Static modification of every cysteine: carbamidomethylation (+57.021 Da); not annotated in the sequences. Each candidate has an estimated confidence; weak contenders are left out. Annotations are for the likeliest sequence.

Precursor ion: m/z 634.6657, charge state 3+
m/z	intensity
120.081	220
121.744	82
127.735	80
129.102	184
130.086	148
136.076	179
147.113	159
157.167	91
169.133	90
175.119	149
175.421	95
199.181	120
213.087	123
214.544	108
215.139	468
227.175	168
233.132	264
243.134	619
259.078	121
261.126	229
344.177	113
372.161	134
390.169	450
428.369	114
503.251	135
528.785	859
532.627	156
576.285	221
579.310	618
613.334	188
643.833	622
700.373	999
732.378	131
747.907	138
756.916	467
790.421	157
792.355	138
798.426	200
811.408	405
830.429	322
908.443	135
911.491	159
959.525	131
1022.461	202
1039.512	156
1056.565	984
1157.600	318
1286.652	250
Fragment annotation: 147.113 y1 +K, 576.285 y5, 732.378 y6 +R, 1056.565 y9 +PQV, 528.785 y9^2, 1157.600 y10 +T, 579.310 y10^2, 1286.652 y11 +E, 643.833 y11^2, 700.373 y12^2 +L, 756.916 y13^2 +L, 830.429 y14^2 +M[+15.9949], 243.134 b2 +LE, 390.169 b3 +M[+15.9949], 503.251 b4 +L, 129.102 y1-H2O, 130.086 y1-NH3, 747.907 y13-H2O^2, 372.161 b3-H2O, 215.139 a2, 613.334 prec-CH4SO^3, 199.181 internal LL-CO, 227.175 internal LL, 233.132 internal M[+15.9949]L-CO, 261.126 internal M[+15.9949]L
Peptide call: LEM[+15.9949]LLETPQVRPCATK (confidence 99%)
Modifications: oxidation on M3; Chemical formula: C81H140N22O26S2; Error: +0.1 ppm; Share of listed intensity explained: 73%; Protein match: Uncharacterized protein (TGME49_229640, S8F075); Taxon: Toxoplasma gondii; Precursor neutral mass: 1900.975 Da; Order taken from the database: L1-E2, P8-V10, P12-T15

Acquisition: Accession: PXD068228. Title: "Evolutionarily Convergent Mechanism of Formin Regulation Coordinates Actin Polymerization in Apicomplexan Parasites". Sample from Toxoplasma gondii ME49. Sample details: strain: ME49; extract: in-gel tryptic digest. Digestion: trypsin. The peptides were measured on Orbitrap Eclipse.